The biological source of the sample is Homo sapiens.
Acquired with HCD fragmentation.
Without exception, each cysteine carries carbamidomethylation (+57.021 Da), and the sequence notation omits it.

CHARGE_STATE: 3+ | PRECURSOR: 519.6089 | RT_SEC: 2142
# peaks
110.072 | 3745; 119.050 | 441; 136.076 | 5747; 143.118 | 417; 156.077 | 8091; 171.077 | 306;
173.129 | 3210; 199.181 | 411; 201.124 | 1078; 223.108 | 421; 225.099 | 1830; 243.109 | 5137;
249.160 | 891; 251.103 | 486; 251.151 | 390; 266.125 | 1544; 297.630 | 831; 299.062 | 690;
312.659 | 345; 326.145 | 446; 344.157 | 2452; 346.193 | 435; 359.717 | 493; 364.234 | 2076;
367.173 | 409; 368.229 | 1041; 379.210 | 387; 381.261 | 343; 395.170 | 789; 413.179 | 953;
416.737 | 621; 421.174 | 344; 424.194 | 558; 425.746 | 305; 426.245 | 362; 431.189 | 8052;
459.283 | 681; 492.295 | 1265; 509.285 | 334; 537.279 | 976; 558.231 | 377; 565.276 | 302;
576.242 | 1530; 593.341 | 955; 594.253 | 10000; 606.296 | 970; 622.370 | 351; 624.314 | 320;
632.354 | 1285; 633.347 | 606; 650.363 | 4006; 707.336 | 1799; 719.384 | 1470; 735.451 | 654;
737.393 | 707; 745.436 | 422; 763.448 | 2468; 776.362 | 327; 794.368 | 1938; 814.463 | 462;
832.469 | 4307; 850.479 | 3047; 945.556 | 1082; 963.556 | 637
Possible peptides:
1) LLHQTGLSLYSTSH, 99%
PTMs: none
Chemical formula: C69H109N19O22
Calculated monoisotopic mass: 1555.7995 Da
Precursor error: +3.5 ppm
Cleavages seen: 11 of 13
Protein's organism: Homo sapiens
Peak labels: y1 +H (156.077); y2 +S (243.109); y3 +T (344.157); y4 +S (431.189); y5 +Y (594.253); y5^2+ (297.630); y6 +L (707.336); y7 +S (794.368); b3 +LLH (364.234); b4 +Q (492.295); b5 +T (593.341); b6 +G (650.363); b7 +L (763.448); b8 +S (850.479); b8^2+ (425.746); b9 +L (963.556); y2-18 (225.099); y3-18 (326.145); y4-18 (413.179); y5-18 (576.242); y7-18 (776.362); b6-18 (632.354); b7-18 (745.436); b8-18 (832.469); b8-18^2+ (416.737); b9-18 (945.556); a2 (199.181); a6 (622.370); a7 (735.451); internal-LS-28 (173.129); internal-LS (201.124); internal-YS-28 (223.108); internal-YS (251.103); internal-LH (251.151); internal-HQ (266.125); internal-HQT (367.173); internal-LHQ (379.210); internal-HQTG (424.194); H immonium (110.072); Y immonium (136.076)